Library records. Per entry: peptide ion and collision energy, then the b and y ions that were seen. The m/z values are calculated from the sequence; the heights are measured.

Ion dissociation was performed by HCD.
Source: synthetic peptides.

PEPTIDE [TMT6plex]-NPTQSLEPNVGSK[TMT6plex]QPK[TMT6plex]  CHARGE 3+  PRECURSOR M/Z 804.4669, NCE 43
344.213 100 b_1
376.276 20 y_1
441.266 8 b_2
473.328 89 y_2
479.826 2 y_4^2+
523.342 3 y_5^2+
542.314 15 b_3
551.853 10 y_6^2+
601.387 14 y_3
658.409 2 y_8^2+
670.372 19 b_4
706.935 18 y_9^2+
757.404 29 b_5
771.456 2 y_10^2+
870.488 10 b_6
871.514 5 y_12^2+
999.531 16 b_7
1045.677 3 y_5
1102.698 8 y_6
1201.767 2 y_7
1210.627 2 b_9
1315.810 1 y_8
1412.863 4 y_9

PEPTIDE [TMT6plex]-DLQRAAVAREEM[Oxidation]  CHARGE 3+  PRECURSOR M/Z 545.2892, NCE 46
166.053 15 y_1
345.197 100 b_1
371.724 34 b_4^2+
407.243 8 b_5^2+
442.761 32 b_6^2+
458.281 56 b_2
492.295 40 b_7^2+
527.814 31 b_8^2+
586.340 23 b_3
651.277 3 y_5
750.345 1 y_6
821.382 1 y_7
884.515 2 b_6
1054.621 1 b_8

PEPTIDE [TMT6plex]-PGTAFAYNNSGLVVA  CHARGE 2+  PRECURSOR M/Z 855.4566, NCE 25
189.123 12 y_2
288.192 8 y_3
556.329 15 b_4
774.435 96 b_6
937.498 100 b_7
1051.541 50 b_8
1165.584 15 b_9
1252.616 12 b_10
1309.637 85 b_11
1422.721 65 b_12
1521.790 15 b_13

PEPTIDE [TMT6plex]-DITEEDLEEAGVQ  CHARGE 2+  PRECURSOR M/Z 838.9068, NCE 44
147.076 50 y_1
246.145 4 y_2
345.197 43 b_1
458.281 23 b_2
559.329 26 b_3
688.371 32 b_4
817.414 15 b_5
932.441 100 b_6
1045.525 10 b_7
1174.568 6 b_8

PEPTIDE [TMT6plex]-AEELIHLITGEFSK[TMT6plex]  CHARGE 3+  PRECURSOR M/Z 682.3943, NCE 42
301.207 4 b_1
376.276 19 y_1
430.250 8 b_2
461.763 66 b_6^2+
463.308 24 y_2
518.305 8 b_7^2+
559.292 41 b_3
610.376 18 y_3
672.377 83 b_4
739.419 5 y_4
785.461 100 b_5
796.440 18 y_5
897.488 25 y_6
922.520 4 b_6
1010.572 10 y_7
1123.656 3 y_8

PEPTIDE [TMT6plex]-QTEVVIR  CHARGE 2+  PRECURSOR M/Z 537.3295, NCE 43
175.119 100 y_1
288.203 9 y_2
358.229 22 b_1
387.271 5 y_3
459.276 11 b_2
486.340 19 y_4
588.319 62 b_3
615.382 4 y_5
687.387 51 b_4
716.430 11 y_6
786.456 22 b_5

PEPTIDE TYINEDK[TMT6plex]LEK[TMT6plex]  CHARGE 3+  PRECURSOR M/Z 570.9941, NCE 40
265.118 57 b_2
376.276 100 y_1
488.334 65 y_4^2+
505.318 57 y_2
545.847 34 y_5^2+
610.369 28 y_6^2+
618.402 37 y_3
667.390 71 y_7^2+
723.932 43 y_8^2+

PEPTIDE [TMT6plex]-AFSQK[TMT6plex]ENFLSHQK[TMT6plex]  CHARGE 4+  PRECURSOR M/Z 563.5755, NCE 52
301.207 73 b_1
321.200 12 y_3^2+
376.276 100 y_1
448.276 52 b_2
504.334 96 y_2
510.816 42 b_5^2+
535.308 37 b_3
575.337 46 b_6^2+
632.359 58 b_7^2+
641.393 13 y_3
663.366 20 b_4
705.893 6 b_8^2+
728.425 14 y_4

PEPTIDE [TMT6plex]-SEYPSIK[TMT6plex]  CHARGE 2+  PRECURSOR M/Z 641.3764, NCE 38
317.202 28 b_1
337.226 3 y_4^2+
376.276 62 y_1
446.245 97 b_2
489.360 15 y_2
576.392 12 y_3
609.308 62 b_3
673.445 100 y_4
706.361 5 b_4
793.393 15 b_5
836.508 20 y_5
906.477 7 b_6
965.551 6 y_6

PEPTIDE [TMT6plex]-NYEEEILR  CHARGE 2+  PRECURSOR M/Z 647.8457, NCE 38
175.119 100 y_1
288.203 9 y_2
344.213 30 b_1
401.287 27 y_3
507.276 20 b_2
530.330 20 y_4
636.319 33 b_3
659.372 18 y_5
765.362 39 b_4
788.415 9 y_6
894.404 84 b_5
951.478 11 y_7
1007.488 21 b_6
1120.572 9 b_7

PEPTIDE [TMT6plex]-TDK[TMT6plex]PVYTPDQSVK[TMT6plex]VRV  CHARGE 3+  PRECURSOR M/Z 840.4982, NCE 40
274.187 9 y_2
331.218 16 b_1
373.256 5 y_3
402.255 23 b_3^2+
446.245 100 b_2
450.781 19 b_4^2+
500.316 47 b_5^2+
522.840 40 y_7^2+
581.847 35 b_6^2+
628.880 21 y_9^2+
632.371 16 b_7^2+
730.514 9 y_4
738.411 16 b_9^2+
803.503 23 b_3
829.582 5 y_5
900.555 9 b_4
916.614 9 y_6
999.624 9 b_5
1037.625 7 y_14^2+
1044.673 49 y_7
1159.700 9 y_8
1162.687 9 b_6
1256.752 47 y_9
1357.800 5 y_10
1520.863 12 y_11
1716.985 9 y_13

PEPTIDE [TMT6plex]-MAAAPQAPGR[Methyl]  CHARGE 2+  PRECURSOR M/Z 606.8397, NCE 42
189.135 47 y_1
246.156 3 y_2
343.209 23 y_3
361.211 39 b_1
414.246 8 y_4
432.248 48 b_2
503.285 65 b_3
574.322 100 b_4
639.357 23 y_6
671.375 3 b_5
710.394 9 y_7
781.432 12 y_8
799.433 15 b_6
852.469 17 y_9
870.471 9 b_7